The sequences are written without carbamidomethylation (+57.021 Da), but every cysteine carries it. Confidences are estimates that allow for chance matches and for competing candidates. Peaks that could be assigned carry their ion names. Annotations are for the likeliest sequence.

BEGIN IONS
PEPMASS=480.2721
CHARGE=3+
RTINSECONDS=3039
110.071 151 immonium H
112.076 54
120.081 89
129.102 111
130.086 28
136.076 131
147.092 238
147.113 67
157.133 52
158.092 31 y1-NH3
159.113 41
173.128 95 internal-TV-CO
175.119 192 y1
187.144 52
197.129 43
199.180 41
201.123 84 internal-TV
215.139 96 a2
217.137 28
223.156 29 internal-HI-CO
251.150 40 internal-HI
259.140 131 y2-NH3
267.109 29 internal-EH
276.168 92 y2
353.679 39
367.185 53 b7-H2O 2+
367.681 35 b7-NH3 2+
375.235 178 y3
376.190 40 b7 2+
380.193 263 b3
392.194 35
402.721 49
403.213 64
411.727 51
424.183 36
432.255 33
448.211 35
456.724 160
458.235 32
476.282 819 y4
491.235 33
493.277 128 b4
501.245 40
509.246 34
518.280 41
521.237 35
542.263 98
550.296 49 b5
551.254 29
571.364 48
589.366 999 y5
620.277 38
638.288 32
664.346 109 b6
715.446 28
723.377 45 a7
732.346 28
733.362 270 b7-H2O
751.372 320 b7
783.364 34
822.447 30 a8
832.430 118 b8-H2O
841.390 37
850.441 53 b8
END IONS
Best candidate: IEHIGNSVITVTR, secure, 99%
Calculated mass: 1437.7940 Da; Bond coverage: 10 of 12; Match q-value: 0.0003; Observed mass: 1437.794 Da; Residues whose order the peaks leave open: I1-H3

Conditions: Proteins were proteolysed with trypsin. Acquisition details: instrument Orbitrap Exploris 480, fragmentation HCD.